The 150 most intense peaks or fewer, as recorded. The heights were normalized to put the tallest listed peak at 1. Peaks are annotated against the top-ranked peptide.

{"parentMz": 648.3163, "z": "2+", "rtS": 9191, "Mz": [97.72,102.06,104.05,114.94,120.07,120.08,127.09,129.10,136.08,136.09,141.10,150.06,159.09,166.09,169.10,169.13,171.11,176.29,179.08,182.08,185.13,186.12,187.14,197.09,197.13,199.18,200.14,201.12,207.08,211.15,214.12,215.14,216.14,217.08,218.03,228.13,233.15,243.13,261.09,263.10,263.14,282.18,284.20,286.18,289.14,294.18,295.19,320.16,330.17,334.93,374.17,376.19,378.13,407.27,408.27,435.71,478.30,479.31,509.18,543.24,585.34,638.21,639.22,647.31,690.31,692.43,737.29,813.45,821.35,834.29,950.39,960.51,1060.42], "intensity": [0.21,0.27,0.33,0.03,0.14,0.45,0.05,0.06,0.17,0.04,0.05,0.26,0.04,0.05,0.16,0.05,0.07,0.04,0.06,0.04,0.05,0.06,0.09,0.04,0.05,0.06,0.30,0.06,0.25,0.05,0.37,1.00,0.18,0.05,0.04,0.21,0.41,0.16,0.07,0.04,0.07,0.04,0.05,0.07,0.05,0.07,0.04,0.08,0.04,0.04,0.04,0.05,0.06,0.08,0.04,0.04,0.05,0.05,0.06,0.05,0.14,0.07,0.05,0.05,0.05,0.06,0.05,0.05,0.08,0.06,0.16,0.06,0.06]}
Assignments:
y1-H2O 102.06
imm. M 104.05
y1 120.07
imm. F 120.08
a2 186.12
b2-NH3 197.09
b2 214.12
y2-H2O 215.14
y2-H2O isotope 216.14
y2 233.15
int. EI 243.13
int. ME 261.09
int. DF 263.10
b5 543.24
b6 690.31
b7 821.35
b8 950.39
First choice: VNVDDFMEILT
Reliability: very high, 99%
Close rivals: none in contention
Mods: none
Precursor error: +5.0 ppm
Bond coverage: 7 of 10
Organism: Nematostella vectensis
Observed mass: 1294.618 Da
Order taken from the database: V1-N2, V3-D5

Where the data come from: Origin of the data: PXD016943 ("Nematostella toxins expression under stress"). Origin (species): Nematostella vectensis. The sample: material: whole polyps (3 females pooled); strain: North Carolina population; treatment: control (20 °C, normal conditions). The proteins had been digested by trypsin. Instrument: Q Exactive, HCD.